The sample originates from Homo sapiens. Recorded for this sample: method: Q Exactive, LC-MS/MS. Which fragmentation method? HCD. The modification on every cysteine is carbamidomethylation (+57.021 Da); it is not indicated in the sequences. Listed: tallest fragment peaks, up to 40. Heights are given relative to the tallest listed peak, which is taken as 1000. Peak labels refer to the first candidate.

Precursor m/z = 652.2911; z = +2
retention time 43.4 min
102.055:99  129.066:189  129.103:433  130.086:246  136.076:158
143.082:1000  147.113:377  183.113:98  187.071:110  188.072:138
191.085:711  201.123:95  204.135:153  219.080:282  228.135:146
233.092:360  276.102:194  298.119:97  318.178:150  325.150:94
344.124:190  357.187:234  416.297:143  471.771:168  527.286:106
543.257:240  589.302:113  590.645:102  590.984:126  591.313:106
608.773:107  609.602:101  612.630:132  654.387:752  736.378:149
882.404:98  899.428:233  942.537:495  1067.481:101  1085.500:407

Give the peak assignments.
102.055 imm(E), 129.103 y(1)-18, 130.086 y(1)-17, 136.076 imm(Y), 147.113 y(1), 187.071 int(GE), 191.085 a(2), 204.135 y(2), 219.080 b(2), 276.102 b(3), 318.178 y(3), 543.257 y(9)^2+, 589.302 y(5), 608.773 y(10)^2+, 736.378 y(6), 882.404 y(7)-17, 899.428 y(7), 1067.481 y(9)-18, 1085.500 y(9)

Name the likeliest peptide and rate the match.
SMGEYFRDNGK
Match confidence: 0.99
Other contenders: none in contention

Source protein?
ATP synthase F(1) complex subunit alpha, mitochondrial (ATP5F1A, P25705), residues 295 to 305.

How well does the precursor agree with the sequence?
Calculated m/z 652.2904 implies an error of +1.0 ppm.